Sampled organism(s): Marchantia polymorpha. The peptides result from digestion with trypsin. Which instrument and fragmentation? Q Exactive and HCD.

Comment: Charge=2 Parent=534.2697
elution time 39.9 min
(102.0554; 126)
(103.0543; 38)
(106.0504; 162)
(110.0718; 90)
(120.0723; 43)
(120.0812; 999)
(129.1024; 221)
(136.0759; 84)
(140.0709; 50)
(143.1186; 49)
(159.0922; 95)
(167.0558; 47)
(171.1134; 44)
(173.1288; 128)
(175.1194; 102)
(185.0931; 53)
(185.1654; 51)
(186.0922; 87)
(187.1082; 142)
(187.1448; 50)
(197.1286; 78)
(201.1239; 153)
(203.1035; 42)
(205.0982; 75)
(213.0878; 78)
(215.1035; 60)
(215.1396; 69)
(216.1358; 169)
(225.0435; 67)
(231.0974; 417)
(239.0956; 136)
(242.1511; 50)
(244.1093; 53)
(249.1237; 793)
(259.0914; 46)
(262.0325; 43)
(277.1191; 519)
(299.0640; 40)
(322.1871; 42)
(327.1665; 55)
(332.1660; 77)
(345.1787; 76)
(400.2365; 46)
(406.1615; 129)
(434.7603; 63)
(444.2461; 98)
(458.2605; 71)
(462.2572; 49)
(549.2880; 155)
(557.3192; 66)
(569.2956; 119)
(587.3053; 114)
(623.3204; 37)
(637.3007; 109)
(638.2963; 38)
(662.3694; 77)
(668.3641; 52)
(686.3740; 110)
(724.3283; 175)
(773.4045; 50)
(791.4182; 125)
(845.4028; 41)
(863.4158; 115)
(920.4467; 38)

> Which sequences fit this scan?
FEEISKEVS (confidence 90%)

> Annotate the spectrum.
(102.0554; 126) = Imm-E
(103.0543; 38) = none
(106.0504; 162) = y_1
(110.0718; 90) = none
(120.0723; 43) = none
(120.0812; 999) = Imm-F
(129.1024; 221) = none
(136.0759; 84) = none
(140.0709; 50) = none
(143.1186; 49) = none
(159.0922; 95) = none
(167.0558; 47) = none
(171.1134; 44) = none
(173.1288; 128) = internal-IS-CO
(175.1194; 102) = none
(185.0931; 53) = none
(185.1654; 51) = none
(186.0922; 87) = none
(187.1082; 142) = y_2-H2O
(187.1448; 50) = none
(197.1286; 78) = none
(201.1239; 153) = internal-IS
(203.1035; 42) = none
(205.0982; 75) = none
(213.0878; 78) = none
(215.1035; 60) = none
(215.1396; 69) = none
(216.1358; 169) = internal-SK
(225.0435; 67) = none
(231.0974; 417) = internal-EE-CO
(239.0956; 136) = none
(242.1511; 50) = none
(244.1093; 53) = none
(249.1237; 793) = a_2
(259.0914; 46) = internal-EE
(262.0325; 43) = none
(277.1191; 519) = b_2
(299.0640; 40) = none
(322.1871; 42) = none
(327.1665; 55) = internal-SKE-H2O
(332.1660; 77) = none
(345.1787; 76) = internal-SKE
(400.2365; 46) = none
(406.1615; 129) = b_3
(434.7603; 63) = none
(444.2461; 98) = y_4-H2O
(458.2605; 71) = internal-EISK
(462.2572; 49) = y_4
(549.2880; 155) = y_5
(557.3192; 66) = none
(569.2956; 119) = none
(587.3053; 114) = none
(623.3204; 37) = none
(637.3007; 109) = none
(638.2963; 38) = none
(662.3694; 77) = y_6
(668.3641; 52) = none
(686.3740; 110) = none
(724.3283; 175) = none
(773.4045; 50) = y_7-H2O
(791.4182; 125) = y_7
(845.4028; 41) = b_7-H2O
(863.4158; 115) = b_7
(920.4467; 38) = none

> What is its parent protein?
Tr-type G domain-containing protein (AXG93_977s1010, A0A176WBQ9), residues 239 to 247; number of other genes with the same peptide: 2.

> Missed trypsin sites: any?
1 in total, after K6.